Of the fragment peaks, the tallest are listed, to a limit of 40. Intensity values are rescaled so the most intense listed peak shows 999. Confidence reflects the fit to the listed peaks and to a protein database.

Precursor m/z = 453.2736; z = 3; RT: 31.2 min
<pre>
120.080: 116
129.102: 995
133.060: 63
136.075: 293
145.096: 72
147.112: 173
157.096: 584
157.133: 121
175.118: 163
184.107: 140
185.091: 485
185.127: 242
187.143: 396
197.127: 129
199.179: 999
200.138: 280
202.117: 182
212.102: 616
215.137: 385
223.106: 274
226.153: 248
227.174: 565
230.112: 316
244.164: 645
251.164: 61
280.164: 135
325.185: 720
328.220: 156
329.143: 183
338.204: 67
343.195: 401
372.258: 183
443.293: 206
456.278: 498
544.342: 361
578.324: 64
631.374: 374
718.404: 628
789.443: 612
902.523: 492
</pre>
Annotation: 147.112 (y1 +K); 244.164 (y2 +P); 372.258 (y3 +K); 443.293 (y4 +A); 544.342 (y5 +T); 631.374 (y6 +S); 718.404 (y7 +S); 789.443 (y8 +A); 902.523 (y9 +L); 230.112 (b2 +(cam)-AT); 343.195 (b3 +L); 456.278 (b4 +I); 129.102 (y1-H2O); 226.153 (y2-H2O); 212.102 (b2-H2O); 325.185 (b3-H2O); 202.117 (a2); 157.133 (internal LA-CO); 185.127 (internal LA); 187.143 (internal TL-CO); 197.127 (internal TL-H2O); 199.179 (internal LI-CO); 200.138 (internal AK); 215.137 (internal TL); 227.174 (internal LI); 328.220 (internal TLI)
Proposed sequence: (cam)-ATLILASSTAKPK (75%)

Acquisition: The sample under study is from Saccharomyces cerevisiae. The sample: strain: BY4742 derivative; material: purified oligosaccharyltransferase complex; genotype: OST3 complex only (ost6 deletion, OST3 overexpression, OST4-1D4 tag); extract: tryptic peptides, EndoH deglycosylated. The peptides result from digestion with trypsin. How were the spectra acquired? On Q Exactive, using HCD.